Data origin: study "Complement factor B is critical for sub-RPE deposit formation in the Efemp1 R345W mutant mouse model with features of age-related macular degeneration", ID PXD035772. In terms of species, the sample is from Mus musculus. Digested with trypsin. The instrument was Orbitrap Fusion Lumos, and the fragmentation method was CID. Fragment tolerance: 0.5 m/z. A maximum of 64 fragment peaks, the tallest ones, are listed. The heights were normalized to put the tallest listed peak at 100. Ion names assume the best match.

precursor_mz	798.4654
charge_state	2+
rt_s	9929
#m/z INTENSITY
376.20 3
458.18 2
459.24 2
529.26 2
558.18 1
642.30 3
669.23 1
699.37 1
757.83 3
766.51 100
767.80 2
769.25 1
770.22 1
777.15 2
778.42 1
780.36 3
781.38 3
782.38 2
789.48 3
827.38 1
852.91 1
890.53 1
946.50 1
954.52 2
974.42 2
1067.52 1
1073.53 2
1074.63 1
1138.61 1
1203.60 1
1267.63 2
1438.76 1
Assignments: y_1+ = 376.20, y_6+ = 954.52, b_3+ = 529.26, b_4+ = 642.30, b_5+ = 699.37, b_6+ = 827.38, b_7+ = 974.42, b_8+ = 1073.53, p-H2O++ = 789.48, b_8+ isotope = 1074.63
Leading candidate: [TMT6plex]-VEALGQFVM[Oxidation]K[TMT6plex] 90%
Mods: a TMT 6/10/11-plex tag on the N-terminus, oxidation on M9 and a TMT 6/10/11-plex tag on K10 | Formula: C67[13C]8H124N14[15N]2O19S | Intensity explained: 14% | Backbone bonds with an ion: 7 of 9 | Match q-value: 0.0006 | Protein: Guanine nucleotide-binding protein subunit beta-5 (Gnb5, P62881) | Precursor neutral mass: 1594.916 Da